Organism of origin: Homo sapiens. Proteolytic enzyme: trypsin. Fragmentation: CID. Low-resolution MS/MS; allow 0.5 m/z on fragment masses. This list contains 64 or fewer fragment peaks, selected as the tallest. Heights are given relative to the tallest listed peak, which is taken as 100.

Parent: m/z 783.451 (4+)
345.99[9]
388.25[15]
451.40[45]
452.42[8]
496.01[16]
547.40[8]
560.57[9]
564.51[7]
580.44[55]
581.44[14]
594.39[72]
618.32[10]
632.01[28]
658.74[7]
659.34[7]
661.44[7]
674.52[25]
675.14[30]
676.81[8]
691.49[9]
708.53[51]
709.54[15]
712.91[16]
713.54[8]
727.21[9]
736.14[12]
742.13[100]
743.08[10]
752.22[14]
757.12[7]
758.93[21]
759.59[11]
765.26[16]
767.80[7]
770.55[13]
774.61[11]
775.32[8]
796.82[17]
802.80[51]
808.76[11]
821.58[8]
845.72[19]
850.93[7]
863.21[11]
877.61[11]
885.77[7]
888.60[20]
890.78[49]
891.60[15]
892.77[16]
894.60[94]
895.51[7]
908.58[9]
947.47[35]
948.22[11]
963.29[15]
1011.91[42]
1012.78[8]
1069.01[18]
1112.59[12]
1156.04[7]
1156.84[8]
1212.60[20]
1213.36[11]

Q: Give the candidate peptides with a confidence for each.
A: (tmtpro)-ALTASEIEDLK(tmtpro)LENSSLQEK(tmtpro)
Confidence: secure, 99%
Could also be: none

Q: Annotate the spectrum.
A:
m/z 580.44: y2
m/z 708.53: y3
m/z 890.78: b11^2+
m/z 451.40: y1
m/z 1011.91: b13^2+
m/z 947.47: b12^2+
m/z 674.52: b10^2+
m/z 1212.60: b17^2+
m/z 1069.01: b14^2+
m/z 892.77: y10^2+
m/z 709.54: y3 isotope
m/z 581.44: y2 isotope
m/z 1112.59: b15^2+
m/z 877.61: b6
m/z 691.49: y3-NH3
m/z 908.58: y5
m/z 452.42: y1 isotope
m/z 821.58: y4
m/z 661.44: b4
m/z 1156.04: b16^2+

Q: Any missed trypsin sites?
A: Yes; the enzyme missed 1, after K11.

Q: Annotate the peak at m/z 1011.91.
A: m/z 1011.91 = b13^2+; the first 13 residues (ALTASEIEDLKLE), charge 2+.